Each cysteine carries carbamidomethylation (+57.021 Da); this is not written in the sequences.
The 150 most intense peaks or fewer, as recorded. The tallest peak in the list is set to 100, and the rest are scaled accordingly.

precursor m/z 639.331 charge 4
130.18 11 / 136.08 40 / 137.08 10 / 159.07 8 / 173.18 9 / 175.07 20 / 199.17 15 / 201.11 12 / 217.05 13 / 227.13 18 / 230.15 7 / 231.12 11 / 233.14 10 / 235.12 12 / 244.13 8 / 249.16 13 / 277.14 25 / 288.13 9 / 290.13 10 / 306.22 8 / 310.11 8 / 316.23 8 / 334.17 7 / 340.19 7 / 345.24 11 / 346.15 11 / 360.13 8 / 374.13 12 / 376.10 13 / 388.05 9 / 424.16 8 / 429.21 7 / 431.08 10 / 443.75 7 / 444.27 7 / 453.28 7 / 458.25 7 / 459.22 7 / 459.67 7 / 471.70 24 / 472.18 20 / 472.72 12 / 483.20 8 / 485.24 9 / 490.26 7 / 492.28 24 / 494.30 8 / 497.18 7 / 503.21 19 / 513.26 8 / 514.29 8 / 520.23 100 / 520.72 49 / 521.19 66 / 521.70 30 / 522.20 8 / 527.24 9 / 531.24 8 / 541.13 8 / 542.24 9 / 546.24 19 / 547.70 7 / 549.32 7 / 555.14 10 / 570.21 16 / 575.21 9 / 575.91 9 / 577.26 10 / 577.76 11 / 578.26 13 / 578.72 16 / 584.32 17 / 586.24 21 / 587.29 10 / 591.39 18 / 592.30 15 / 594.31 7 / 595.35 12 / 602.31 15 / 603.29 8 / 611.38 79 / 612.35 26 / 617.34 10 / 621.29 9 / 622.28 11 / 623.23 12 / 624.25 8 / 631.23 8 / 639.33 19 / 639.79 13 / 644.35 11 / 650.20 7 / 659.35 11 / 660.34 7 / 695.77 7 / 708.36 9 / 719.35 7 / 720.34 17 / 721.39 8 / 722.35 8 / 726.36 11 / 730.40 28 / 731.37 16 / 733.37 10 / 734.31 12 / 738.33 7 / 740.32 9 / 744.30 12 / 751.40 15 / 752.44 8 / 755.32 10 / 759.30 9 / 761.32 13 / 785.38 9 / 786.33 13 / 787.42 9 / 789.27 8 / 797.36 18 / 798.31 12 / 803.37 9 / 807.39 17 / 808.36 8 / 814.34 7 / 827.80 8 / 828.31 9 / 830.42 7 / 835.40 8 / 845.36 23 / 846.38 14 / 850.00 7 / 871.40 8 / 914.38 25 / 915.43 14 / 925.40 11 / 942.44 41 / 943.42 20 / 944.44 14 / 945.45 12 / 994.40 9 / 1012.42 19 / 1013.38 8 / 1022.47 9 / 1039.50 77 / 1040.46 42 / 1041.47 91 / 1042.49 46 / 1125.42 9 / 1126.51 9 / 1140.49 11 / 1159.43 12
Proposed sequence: GAFSDSQHSLSLGILPFADPNKPR
Probability: 99%
Modifications: none
Theoretical neutral mass: 2553.2976 Da
Share of listed intensity explained: 20%
Bonds covered: 11 of 23
Source protein: Monooxygenase, FAD-binding (Tery_4265, Q10WW2)
Taxon: Trichodesmium erythraeum
Measured neutral mass: 2553.295 Da
Fragment matches: 175.07 [y1]; 306.22 [y5++]; 459.22 [b9++]; 497.18 [y4-NH3]; 514.29 [y4]; 594.31 [y5-NH3]; 611.38 [y5]; 612.35 [y5 M+1]; 644.35 [b13++]; 719.35 [y13++]; 726.36 [y6]; 797.36 [y7]; 798.31 [y7 M+1]; 830.42 [b8]; 1039.50 [y19++]; 1041.47 [y9]; 1042.49 [y9 M+1]

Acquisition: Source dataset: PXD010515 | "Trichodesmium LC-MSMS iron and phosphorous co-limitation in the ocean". Organism: Trichodesmium erythraeum IMS101. Enzyme: trypsin. Acquisition instrument: Orbitrap Fusion. MS2 resolution: low (0.5 m/z tolerance).